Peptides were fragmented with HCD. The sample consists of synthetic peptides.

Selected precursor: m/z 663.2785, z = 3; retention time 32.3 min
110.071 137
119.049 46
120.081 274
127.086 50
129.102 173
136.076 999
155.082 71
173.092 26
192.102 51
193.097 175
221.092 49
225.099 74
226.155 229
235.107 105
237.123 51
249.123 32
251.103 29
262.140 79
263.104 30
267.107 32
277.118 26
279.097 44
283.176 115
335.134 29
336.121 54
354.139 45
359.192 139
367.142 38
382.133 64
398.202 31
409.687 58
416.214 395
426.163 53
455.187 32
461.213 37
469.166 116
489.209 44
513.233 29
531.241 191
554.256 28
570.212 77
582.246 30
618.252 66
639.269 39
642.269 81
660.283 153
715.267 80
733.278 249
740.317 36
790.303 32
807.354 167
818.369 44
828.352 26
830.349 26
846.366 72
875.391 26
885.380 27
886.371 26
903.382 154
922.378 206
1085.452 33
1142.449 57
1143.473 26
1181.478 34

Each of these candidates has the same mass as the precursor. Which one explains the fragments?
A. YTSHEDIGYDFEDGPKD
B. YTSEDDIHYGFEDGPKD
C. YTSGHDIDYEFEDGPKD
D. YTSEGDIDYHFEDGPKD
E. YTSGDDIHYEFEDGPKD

Choose A, YTSHEDIGYDFEDGPKD. Matched b and y ions per candidate: 15 for A, 7 for B, 7 for C, 7 for D and 7 for E.

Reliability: confident, 99%
Annotation: 110.071 (imm(H)), 120.081 (imm(F)), 127.086 (int. GP-28), 136.076 (imm(Y)), 155.082 (int. GP), 193.097 (int. GY-28), 221.092 (int. GY), 225.099 (int. SH), 226.155 (int. PK), 235.107 (int. DF-28), 237.123 (a2), 249.123 (int. FE-28), 251.103 (int. YD-28), 262.140 (y2), 263.104 (int. DF), 267.107 (int. HE), 277.118 (int. FE), 279.097 (int. YD), 283.176 (int. GPK), 336.121 (int. GYD), 354.139 (int. SHE), 359.192 (y3), 367.142 (b6(2+)), 382.133 (int. HED), 398.202 (y4-18), 416.214 (y4), 426.163 (int. YDF), 455.187 (int. TSHE), 461.213 (a4), 469.166 (int. SHED), 489.209 (b4), 513.233 (y5-18), 531.241 (y5), 618.252 (b5), 642.269 (y6-18), 660.283 (y6), 715.267 (b6-18), 733.278 (b6), 807.354 (y7), 818.369 (a7), 828.352 (b7-18), 846.366 (b7), 875.391 (a8), 885.380 (b8-18), 903.382 (b8), 922.378 (y8), 1085.452 (y9), 1181.478 (b10)